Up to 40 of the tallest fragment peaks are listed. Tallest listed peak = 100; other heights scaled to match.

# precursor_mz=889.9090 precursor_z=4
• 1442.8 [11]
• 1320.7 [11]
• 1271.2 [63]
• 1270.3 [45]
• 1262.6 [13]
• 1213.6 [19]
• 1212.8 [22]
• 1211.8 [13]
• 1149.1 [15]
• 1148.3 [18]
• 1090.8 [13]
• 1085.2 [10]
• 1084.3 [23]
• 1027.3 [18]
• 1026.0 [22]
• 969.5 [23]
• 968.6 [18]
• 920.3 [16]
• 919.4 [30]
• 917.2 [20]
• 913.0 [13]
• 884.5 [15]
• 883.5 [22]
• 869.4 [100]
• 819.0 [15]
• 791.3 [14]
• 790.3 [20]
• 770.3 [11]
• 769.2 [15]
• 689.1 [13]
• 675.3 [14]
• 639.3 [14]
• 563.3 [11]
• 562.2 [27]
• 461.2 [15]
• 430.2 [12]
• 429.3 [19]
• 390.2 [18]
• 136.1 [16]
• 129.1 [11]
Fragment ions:
mz,ion
390.2,y(3)+ +SQR
461.2,y(4)+ +A
562.2,y(5)+ +T
675.3,y(6)+ +L
790.3,y(7)+ +D
919.4,y(8)+ +E
1262.6,y(11)+ +EDV
769.2,b(12)++
819.0,b(13)++ +V
883.5,b(14)++ +E
968.6,b(16)++ +GL
1026.0,b(17)++ +D
1212.8,b(20)++ +DEE
1270.3,b(21)++ +D
136.1,imm(Y)
563.3,y(5)+ iso1
920.3,y(8)+ iso1
Assignment: DYRPISELDRYEVEGLDDEEDVEDLTASQR, very strong, 99%
Elemental formula: C149H230N40O61
Cleavages seen: 14 of 29
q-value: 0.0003
From protein: DNA replication licensing factor mcm2 (mcm2, P55861)
Location: 65-94

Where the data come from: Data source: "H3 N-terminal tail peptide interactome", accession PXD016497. Biological source: Xenopus laevis. Peptides were produced with trypsin as the protease. Tandem mass spectra were obtained on Orbitrap Fusion by means of HCD fragmentation. Expect fragment mass errors of up to 0.5 m/z.